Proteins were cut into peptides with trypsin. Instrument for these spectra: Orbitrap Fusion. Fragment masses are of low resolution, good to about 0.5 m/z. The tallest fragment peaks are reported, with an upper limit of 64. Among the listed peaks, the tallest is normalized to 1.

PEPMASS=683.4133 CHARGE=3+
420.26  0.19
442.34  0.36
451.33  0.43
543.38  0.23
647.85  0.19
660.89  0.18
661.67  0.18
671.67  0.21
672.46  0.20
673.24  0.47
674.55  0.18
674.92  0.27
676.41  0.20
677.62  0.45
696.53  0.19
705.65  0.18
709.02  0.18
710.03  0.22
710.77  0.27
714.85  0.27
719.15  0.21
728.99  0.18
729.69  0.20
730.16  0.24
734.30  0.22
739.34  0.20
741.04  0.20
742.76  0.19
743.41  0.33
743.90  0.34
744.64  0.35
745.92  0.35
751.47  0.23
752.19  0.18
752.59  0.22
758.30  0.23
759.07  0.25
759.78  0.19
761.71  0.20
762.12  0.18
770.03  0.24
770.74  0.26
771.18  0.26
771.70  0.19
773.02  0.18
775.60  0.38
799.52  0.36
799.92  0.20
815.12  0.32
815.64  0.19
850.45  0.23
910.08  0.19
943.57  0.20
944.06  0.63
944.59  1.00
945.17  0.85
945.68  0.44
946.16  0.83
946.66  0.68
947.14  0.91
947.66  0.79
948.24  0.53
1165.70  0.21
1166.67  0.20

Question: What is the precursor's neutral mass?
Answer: Using (m/z − 1.00728) × 3, the mass is 2047.218 Da.

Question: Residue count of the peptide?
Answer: Number of residues: 10.

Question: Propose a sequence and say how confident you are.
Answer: (tmtpro)-DSIMVLSDK(tmtpro)K(tmtpro)
Probability correct: 0.99
Other possibilities: none

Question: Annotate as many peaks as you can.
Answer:
451.33	y1+
442.34	y2++
714.85	y7++
815.12	y9++
420.26	b1+
751.47	b4+
850.45	b5+
1165.70	b8+
799.52	b9++
677.62	precursor-H2O+++

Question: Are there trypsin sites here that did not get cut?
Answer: 1 (after K9).

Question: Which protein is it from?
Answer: Acid sphingomyelinase-like phosphodiesterase (SMPDL3A, A0A5F8AND1), residues 304 to 313 (not unique: other genes encoding it, 1).